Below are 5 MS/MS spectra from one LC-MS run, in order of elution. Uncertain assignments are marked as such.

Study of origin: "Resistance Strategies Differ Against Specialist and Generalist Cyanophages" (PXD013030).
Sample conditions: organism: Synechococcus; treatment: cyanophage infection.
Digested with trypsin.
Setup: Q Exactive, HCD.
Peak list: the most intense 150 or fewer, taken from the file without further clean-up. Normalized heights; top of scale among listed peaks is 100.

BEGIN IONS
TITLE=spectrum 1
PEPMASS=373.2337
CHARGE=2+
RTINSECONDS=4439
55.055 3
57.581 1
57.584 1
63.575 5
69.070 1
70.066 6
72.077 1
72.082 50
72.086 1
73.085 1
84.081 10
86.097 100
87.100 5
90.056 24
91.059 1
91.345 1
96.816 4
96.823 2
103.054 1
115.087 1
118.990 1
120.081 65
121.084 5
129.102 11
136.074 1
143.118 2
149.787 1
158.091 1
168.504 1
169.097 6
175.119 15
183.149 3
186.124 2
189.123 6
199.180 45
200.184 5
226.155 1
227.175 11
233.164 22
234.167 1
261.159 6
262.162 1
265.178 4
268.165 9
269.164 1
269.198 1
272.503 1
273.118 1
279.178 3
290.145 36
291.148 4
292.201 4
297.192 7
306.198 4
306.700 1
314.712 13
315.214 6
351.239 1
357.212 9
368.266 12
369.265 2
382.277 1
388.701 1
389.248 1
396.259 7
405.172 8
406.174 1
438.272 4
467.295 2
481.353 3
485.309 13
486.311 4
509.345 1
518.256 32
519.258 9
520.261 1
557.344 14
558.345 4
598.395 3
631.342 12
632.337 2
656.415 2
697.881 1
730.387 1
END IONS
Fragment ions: [(90.056, "y1"), (189.123, "y2"), (357.212, "y4"), (485.309, "y5"), (598.395, "y6"), (261.159, "b2"), (389.248, "b3"), (557.344, "b5"), (279.178, "b5++"), (656.415, "b6"), (233.164, "a2"), (169.097, "PA internal"), (226.155, "KP internal"), (268.165, "PAV internal"), (297.192, "KPA internal"), (396.259, "KPAV internal"), (70.066, "imm. P"), (72.082, "imm. V"), (84.081, "imm. K-NH3"), (86.097, "imm. L/I"), (120.081, "imm. F"), (73.085, "imm. V isotope"), (87.100, "imm. L/I isotope"), (91.059, "y1 isotope"), (121.084, "imm. F isotope"), (234.167, "a2 isotope"), (262.162, "b2 isotope"), (486.311, "y5 isotope"), (558.345, "b5 isotope")]
Peptide candidates: {"FLKPAVA": "fairly high, 90%"}
Modifications: none
Matched intensity: 57%
Bond coverage: 5 of 6
Order not shown by the fragments: P4-A5

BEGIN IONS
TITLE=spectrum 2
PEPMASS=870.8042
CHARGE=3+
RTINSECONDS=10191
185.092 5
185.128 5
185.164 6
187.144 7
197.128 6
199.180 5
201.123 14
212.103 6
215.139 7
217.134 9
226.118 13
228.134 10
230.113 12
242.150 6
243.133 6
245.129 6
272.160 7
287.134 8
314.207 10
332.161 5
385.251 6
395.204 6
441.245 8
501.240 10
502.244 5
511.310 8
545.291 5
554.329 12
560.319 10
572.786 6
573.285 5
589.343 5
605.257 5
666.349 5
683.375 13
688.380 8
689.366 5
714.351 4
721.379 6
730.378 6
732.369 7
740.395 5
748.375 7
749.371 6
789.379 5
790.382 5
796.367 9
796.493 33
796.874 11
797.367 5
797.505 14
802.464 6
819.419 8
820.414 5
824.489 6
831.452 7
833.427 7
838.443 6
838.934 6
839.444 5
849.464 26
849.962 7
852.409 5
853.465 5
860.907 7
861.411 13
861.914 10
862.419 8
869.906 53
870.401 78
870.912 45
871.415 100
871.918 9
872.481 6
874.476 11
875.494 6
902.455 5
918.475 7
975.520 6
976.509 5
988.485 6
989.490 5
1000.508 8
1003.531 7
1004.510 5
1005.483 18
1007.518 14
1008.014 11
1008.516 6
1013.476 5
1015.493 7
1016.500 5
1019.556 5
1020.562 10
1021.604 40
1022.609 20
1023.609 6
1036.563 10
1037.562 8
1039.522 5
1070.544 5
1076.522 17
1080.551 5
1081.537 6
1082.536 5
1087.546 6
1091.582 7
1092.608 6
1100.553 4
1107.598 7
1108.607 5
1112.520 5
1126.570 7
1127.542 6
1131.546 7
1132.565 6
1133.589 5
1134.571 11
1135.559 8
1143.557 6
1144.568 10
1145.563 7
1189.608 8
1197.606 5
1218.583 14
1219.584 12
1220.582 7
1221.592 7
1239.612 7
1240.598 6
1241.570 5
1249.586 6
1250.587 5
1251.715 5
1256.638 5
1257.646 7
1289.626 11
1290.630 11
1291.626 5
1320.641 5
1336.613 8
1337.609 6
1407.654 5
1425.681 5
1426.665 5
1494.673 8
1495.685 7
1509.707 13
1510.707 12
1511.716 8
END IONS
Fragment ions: [(796.493, "y7"), (1021.604, "y9"), (511.310, "y9++"), (875.494, "y16++"), (332.161, "b3"), (732.369, "b7"), (988.485, "b9"), (1087.546, "b10"), (1144.568, "b11"), (1257.646, "b12"), (802.464, "y15-H2O++"), (197.128, "b2-CH4SO"), (714.351, "b7-H2O"), (1126.570, "b11-H2O"), (1127.542, "b11-NH3"), (989.490, "b9 isotope"), (1022.609, "y9 isotope"), (1023.609, "y9 2nd isotope"), (1145.563, "b11 isotope")]
Peptide candidates: {"LM[+15.9949]AGETLQQVGLTTEPQPPLQTIK with an M+1 precursor": "low, 45%"}

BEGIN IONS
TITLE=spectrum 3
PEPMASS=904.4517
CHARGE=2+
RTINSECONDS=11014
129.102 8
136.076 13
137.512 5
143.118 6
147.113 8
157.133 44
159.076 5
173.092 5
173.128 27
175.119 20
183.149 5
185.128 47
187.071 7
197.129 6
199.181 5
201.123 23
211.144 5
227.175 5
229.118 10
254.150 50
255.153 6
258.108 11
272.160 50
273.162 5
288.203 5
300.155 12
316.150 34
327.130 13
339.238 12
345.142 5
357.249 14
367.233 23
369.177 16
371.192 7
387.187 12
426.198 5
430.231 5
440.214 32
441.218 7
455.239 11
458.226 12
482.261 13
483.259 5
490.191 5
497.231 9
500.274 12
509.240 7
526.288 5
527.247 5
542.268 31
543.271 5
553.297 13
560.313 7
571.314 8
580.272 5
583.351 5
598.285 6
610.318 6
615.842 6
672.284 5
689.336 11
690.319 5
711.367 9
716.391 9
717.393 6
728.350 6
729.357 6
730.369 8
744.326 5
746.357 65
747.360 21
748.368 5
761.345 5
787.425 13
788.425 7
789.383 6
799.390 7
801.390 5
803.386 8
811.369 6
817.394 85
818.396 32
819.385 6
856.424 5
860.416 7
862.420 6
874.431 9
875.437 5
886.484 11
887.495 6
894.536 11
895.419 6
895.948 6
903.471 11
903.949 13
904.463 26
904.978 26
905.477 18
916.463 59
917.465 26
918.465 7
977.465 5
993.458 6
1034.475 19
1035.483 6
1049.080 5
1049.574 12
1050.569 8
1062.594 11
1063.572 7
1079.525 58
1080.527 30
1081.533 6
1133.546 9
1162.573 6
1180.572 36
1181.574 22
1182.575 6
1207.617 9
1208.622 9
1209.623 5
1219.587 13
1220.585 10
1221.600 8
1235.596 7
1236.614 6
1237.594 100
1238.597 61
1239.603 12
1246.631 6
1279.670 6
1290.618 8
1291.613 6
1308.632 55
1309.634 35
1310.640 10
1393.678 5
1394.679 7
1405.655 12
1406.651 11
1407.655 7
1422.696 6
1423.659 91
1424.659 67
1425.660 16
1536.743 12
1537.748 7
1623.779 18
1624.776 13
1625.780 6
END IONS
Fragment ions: [(175.119, "y1"), (288.203, "y2"), (787.425, "y7"), (916.463, "y8"), (1079.525, "y9"), (1180.572, "y10"), (1237.594, "y11"), (1308.632, "y12"), (1423.659, "y13"), (1536.743, "y14"), (1623.779, "y15"), (185.128, "b2"), (272.160, "b3"), (500.274, "b5"), (571.314, "b6"), (817.394, "b16++"), (1162.573, "y10-H2O"), (1219.587, "y11-H2O"), (1290.618, "y12-H2O"), (1405.655, "y13-H2O"), (803.386, "y15-H2O++"), (860.416, "y16-NH3++"), (254.150, "b3-H2O"), (367.233, "b4-H2O"), (482.261, "b5-H2O"), (553.297, "b6-H2O"), (610.318, "b7-H2O"), (711.367, "b8-H2O"), (874.431, "b9-H2O"), (157.133, "a2"), (159.076, "GT internal"), (173.128, "LS-CO internal"), (187.071, "DA internal"), (201.123, "LS internal"), (229.118, "ID internal"), (258.108, "EAG internal"), (300.155, "IDA internal"), (316.150, "SID internal"), (345.142, "DAGT internal"), (387.187, "SIDA internal"), (136.076, "imm. Y"), (255.153, "b3-H2O isotope"), (273.162, "b3 isotope"), (788.425, "y7 isotope"), (875.437, "b9-H2O isotope"), (917.465, "y8 isotope"), (918.465, "y8 2nd isotope"), (1080.527, "y9 isotope"), (1081.533, "y9 2nd isotope"), (1181.574, "y10 isotope"), (1182.575, "y10 2nd isotope"), (1220.585, "y11-H2O isotope"), (1238.597, "y11 isotope"), (1239.603, "y11 2nd isotope"), (1291.613, "y12-H2O isotope"), (1309.634, "y12 isotope"), (1310.640, "y12 2nd isotope"), (1406.651, "y13-H2O isotope"), (1407.655, "y13-H2O 2nd isotope"), (1424.659, "y13 isotope"), (1425.660, "y13 2nd isotope"), (1537.748, "y14 isotope"), (1624.776, "y15 isotope"), (1625.780, "y15 2nd isotope")]
Peptide candidates: {"ALSIDAGTYEAGFSHLR": "medium, 75%"}

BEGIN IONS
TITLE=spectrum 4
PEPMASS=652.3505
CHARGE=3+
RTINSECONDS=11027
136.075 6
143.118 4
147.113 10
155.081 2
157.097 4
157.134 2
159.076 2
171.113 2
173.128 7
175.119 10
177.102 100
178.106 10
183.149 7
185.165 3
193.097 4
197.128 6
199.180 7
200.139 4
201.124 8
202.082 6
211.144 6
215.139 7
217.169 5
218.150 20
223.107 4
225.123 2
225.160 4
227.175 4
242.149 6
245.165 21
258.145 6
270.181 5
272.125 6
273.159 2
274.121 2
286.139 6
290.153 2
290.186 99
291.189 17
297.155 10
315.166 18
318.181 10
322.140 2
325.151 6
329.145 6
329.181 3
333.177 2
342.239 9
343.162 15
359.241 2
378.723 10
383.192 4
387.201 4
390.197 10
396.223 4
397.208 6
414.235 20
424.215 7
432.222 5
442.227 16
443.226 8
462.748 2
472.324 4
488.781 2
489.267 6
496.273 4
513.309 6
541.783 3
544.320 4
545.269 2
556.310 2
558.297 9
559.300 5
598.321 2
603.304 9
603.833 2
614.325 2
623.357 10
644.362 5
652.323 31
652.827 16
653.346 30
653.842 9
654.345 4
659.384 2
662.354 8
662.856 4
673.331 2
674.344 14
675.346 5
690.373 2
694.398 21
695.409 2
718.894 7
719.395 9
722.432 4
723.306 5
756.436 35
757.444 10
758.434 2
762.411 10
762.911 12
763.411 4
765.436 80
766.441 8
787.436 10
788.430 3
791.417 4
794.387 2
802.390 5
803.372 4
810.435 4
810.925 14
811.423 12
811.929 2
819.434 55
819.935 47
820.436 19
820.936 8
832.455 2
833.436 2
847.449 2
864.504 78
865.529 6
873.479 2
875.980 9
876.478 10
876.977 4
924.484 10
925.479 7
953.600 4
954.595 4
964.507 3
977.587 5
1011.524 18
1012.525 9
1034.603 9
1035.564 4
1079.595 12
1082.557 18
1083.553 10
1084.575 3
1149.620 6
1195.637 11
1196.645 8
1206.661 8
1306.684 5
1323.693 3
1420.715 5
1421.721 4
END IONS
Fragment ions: [(147.113, "y1"), (218.150, "y2"), (333.177, "y3"), (390.197, "y4"), (489.267, "y5"), (603.304, "y6"), (674.344, "y7"), (787.436, "y8"), (924.484, "y9"), (462.748, "y9++"), (1011.524, "y10"), (1082.557, "y11"), (541.783, "y11++"), (1195.637, "y12"), (598.321, "y12++"), (1323.693, "y13"), (662.354, "y13++"), (718.894, "y14++"), (762.411, "y15++"), (819.434, "y16++"), (875.980, "y17++"), (318.181, "b2"), (432.222, "b3"), (873.479, "b7"), (200.139, "y2-H2O"), (201.124, "y2-NH3"), (315.166, "y3-H2O"), (1306.684, "y13-NH3"), (810.435, "y16-H2O++"), (810.925, "y16-NH3++"), (614.325, "b5-H2O"), (177.102, "a1"), (290.186, "a2"), (157.097, "VG internal"), (159.076, "AS internal"), (202.082, "NS internal"), (242.149, "LQ internal"), (272.125, "VGD internal"), (329.181, "SLQ internal"), (343.162, "VGDA internal"), (443.226, "NSLQ internal"), (178.106, "a1 isotope"), (291.189, "a2 isotope"), (662.856, "y13++ isotope"), (675.346, "y7 isotope"), (719.395, "y14++ isotope"), (762.911, "y15++ isotope"), (763.411, "y15++ 2nd isotope"), (811.423, "y16-NH3++ isotope"), (811.929, "y16-NH3++ 2nd isotope"), (819.935, "y16++ isotope"), (820.436, "y16++ 2nd isotope"), (820.936, "y16++ 3rd isotope"), (876.478, "y17++ isotope"), (876.977, "y17++ 2nd isotope"), (1012.525, "y10 isotope"), (1083.553, "y11 isotope"), (1196.645, "y12 isotope")]
Peptide candidates: {"[+57.0215]-FINSLQLASHLANVGDAK": "fairly high, 85%"}
Modifications: carbamidomethylation on the N-terminus
Matched intensity: 50%
Bond coverage: 17 of 17
Order not shown by the fragments: none

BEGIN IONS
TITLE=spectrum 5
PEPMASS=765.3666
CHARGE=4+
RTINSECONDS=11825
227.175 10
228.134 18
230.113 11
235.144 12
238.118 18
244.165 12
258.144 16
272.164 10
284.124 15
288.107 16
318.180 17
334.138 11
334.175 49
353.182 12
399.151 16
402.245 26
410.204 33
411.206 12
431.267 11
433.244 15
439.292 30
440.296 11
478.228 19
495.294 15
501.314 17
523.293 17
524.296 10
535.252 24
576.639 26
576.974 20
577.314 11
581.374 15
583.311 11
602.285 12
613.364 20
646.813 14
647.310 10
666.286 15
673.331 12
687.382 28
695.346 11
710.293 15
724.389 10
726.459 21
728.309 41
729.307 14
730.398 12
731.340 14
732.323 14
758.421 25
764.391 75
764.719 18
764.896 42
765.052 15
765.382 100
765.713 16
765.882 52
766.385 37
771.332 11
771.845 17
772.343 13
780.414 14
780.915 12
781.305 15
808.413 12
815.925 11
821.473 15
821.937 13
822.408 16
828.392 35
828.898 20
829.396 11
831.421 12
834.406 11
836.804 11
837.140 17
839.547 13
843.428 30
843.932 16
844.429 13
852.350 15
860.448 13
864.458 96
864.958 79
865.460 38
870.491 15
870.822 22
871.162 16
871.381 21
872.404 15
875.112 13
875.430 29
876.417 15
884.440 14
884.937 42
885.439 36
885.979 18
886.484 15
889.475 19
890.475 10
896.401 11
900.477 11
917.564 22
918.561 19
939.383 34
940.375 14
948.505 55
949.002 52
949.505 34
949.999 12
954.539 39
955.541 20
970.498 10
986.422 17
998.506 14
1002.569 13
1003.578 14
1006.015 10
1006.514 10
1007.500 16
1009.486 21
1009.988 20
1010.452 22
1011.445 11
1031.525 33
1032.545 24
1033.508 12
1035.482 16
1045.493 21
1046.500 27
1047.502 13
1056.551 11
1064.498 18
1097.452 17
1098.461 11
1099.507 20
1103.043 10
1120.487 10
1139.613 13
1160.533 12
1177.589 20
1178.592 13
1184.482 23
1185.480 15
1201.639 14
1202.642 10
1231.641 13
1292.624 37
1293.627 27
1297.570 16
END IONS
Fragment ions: [(478.228, "y4"), (535.252, "y5"), (666.286, "y6"), (781.305, "y7"), (852.350, "y8"), (939.383, "y9"), (1097.452, "y11"), (1184.482, "y12"), (1297.570, "y13"), (834.406, "y17++"), (258.144, "b3"), (1007.500, "b10"), (1064.498, "b11"), (1177.589, "b12"), (1292.624, "b13"), (646.813, "b13++"), (695.346, "b14++"), (1103.043, "b23++"), (1120.487, "y12-CH4SO"), (1046.500, "b11-H2O"), (822.408, "b17-NH3++"), (647.310, "b13++ isotope"), (1047.502, "b11-H2O isotope"), (1098.461, "y11 isotope"), (1178.592, "b12 isotope"), (1185.480, "y12 isotope"), (1293.627, "b13 isotope")]
Peptide candidates: {"SAVANAEHNLGLDPASLVISSASADMGPSM[+15.9949]K with an M+2 precursor": "fairly high, 85%"}
Modifications: oxidation on M30
Matched intensity: 16%
Bond coverage: 15 of 30
Order not shown by the fragments: S1-V3, A4-L10, A15-V18, S21-A22, P28-K31